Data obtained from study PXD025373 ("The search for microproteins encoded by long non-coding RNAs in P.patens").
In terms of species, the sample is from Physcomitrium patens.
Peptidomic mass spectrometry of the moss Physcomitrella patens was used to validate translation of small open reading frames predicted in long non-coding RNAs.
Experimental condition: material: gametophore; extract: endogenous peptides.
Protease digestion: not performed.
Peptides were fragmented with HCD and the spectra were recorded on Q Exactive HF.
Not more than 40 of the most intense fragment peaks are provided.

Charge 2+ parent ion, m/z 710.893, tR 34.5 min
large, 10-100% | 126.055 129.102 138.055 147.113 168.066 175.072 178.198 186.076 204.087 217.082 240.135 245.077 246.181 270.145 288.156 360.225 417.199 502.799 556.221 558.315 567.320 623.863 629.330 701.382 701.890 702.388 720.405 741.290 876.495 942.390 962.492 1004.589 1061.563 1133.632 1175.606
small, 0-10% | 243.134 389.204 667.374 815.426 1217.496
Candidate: SSIEKGVNFVNVK, secure, 99%
Bonds covered: 11 of 12 | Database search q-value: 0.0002
Annotation:
| m/z | ion |
|---|---|
| 129.102 | y1-H2O |
| 147.113 | y1 |
| 175.072 | b2 |
| 243.134 | int. IE |
| 246.181 | y2 |
| 270.145 | b3-H2O |
| 288.156 | b3 |
| 360.225 | y3 |
| 389.204 | a4 |
| 417.199 | b4 |
| 502.799 | y9++ |
| 558.315 | y10-H2O++ |
| 567.320 | y10++ |
| 623.863 | y11++ |
| 629.330 | b12-NH3++ |
| 667.374 | y12++ |
| 701.382 | b7 |
| 701.890 | precursor-H2O++ |
| 702.388 | precursor-H2O++ 13C |
| 720.405 | y6 |
| 815.426 | b8 |
| 876.495 | y8 |
| 962.492 | b9 |
| 1004.589 | y9 |
| 1061.563 | b10 |
| 1133.632 | y10 |
| 1175.606 | b11 |